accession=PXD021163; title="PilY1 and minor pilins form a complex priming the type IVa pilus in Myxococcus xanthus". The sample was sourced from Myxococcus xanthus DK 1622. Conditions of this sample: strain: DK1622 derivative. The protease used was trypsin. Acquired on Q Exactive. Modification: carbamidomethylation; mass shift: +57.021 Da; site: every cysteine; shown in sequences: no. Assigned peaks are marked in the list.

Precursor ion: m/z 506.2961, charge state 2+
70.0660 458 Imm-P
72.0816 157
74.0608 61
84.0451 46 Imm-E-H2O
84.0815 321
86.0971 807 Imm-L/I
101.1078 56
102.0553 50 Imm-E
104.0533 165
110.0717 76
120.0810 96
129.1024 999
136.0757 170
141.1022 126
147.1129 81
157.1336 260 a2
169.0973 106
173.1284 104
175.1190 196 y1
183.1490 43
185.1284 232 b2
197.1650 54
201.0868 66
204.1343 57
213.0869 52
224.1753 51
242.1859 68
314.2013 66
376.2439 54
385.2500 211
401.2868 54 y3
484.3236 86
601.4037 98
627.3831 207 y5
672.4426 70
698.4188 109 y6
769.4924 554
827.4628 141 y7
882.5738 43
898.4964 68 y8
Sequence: LAEAPEIIR [confident]
Elemental formula: C45H78N12O14
Calculated monoisotopic mass: 1010.5760 Da
Share of listed intensity explained: 39%
Cleavages seen: 6 of 8
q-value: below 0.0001
Protein match: Alcohol dehydrogenase, iron-containing (MXAN_2881, Q1D8D1)
Protein positions: 25-33
Organism: Myxococcus xanthus
Residues the ladder does not order: P5-E6
Probable co-eluting peptide: KLPATVLIR [z=2] - b2 242.19, y5 601.40, y6 672.44, y7 769.49, y8 882.57